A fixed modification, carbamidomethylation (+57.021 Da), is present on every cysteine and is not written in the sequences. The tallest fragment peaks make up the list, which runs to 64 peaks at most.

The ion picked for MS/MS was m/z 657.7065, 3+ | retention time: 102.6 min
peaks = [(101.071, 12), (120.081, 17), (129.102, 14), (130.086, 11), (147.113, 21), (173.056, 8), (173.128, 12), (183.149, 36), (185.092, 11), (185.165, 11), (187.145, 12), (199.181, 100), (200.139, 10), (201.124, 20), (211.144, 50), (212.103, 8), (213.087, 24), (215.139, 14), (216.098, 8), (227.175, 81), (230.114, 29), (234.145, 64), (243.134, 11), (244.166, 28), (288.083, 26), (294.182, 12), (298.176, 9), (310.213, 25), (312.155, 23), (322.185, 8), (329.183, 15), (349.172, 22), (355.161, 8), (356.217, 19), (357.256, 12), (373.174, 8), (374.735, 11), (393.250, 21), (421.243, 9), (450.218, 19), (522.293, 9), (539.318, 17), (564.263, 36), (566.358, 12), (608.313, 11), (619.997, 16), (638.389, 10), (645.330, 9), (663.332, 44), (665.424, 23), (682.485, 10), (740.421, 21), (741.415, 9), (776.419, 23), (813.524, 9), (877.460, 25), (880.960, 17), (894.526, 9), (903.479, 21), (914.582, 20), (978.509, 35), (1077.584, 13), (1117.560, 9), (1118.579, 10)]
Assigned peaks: 147.11 = y1 +K, 234.15 = y2 +S, 349.17 = y3 +N(+0.98), 450.22 = y4 +T, 564.26 = y5 +N, 663.33 = y6 +V, 776.42 = y7 +L, 877.46 = y8 +T, 978.51 = y9 +T, 1077.58 = y10 +V, 227.18 = b2 +LL, 356.22 = b3 +E, 566.36 = b5 +PL, 665.42 = b6 +V, 894.53 = b8 +TQ, 129.10 = y1-H2O, 130.09 = y1-NH3, 645.33 = y6-H2O, 199.18 = a2, 173.13 = int. VT-CO, 183.15 = int. PL-CO, 187.15 = int. TL-CO, 201.12 = int. VT, 211.14 = int. PL, 212.10 = int. TQ-H2O, 215.14 = int. TL, 216.10 = int. NT, 230.11 = int. TQ, 243.13 = int. LE, 310.21 = int. PLV, 329.18 = int. VTQ, 539.32 = int. PLVTQ, 638.39 = int. PLVTQV, 101.07 = imm(Q)
Sequence: LLEPLVTQVTTLVNTN(+0.98)SK
Conf.: high, 99%
Molecular formula: C87H151N21O30 | Monoisotopic mass: 1970.0936 Da | Precursor mass error: +2.1 ppm | Stretches of unproven order: P4-L5, T7-Q8

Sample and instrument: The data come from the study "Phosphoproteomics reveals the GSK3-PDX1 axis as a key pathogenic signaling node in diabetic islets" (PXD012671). The study's record names Homo sapiens and Mus musculus. Sample details: material: pancreatic islets. Proteolysis: trypsin. The spectra come from Q Exactive, and fragmentation was by HCD.